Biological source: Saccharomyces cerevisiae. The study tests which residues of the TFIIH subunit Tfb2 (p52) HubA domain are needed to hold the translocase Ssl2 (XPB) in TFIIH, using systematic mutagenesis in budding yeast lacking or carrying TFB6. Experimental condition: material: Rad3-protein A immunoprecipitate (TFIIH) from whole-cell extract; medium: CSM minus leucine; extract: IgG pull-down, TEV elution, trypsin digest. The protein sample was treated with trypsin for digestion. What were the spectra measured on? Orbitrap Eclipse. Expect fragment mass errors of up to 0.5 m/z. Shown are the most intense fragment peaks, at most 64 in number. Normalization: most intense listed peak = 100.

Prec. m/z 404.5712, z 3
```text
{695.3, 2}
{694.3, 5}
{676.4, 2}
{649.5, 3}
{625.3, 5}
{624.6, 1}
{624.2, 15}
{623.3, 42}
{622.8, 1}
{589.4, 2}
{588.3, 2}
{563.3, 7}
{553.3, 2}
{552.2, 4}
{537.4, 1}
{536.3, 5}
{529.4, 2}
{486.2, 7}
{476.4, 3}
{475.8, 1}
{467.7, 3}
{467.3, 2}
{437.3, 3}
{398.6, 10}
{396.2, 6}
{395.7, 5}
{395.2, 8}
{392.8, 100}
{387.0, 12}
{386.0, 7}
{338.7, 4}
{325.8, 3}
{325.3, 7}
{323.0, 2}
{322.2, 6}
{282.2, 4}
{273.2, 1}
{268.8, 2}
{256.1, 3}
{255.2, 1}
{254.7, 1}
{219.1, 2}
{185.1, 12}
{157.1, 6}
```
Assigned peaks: 282.2 = y5++, 325.3 = b6++, 338.7 = y6++, 398.6 = precursor-H2O+++, 437.3 = b4+, 476.4 = y4+, 536.3 = b5+, 537.4 = b5+ isotope, 563.3 = y5+, 649.5 = b6+, 676.4 = y6+
Suggested sequence: VHTVVLSTIDK
Confidence in the match: 90%
Formula: C54H94N14O17 | Mass error: -0.3 ppm | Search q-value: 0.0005 | Protein: General transcription and DNA repair factor IIH subunit TFB1 (TFB1, P32776) | Protein's organism: Saccharomyces cerevisiae | Residues the ladder does not order: V1-V4, T8-K11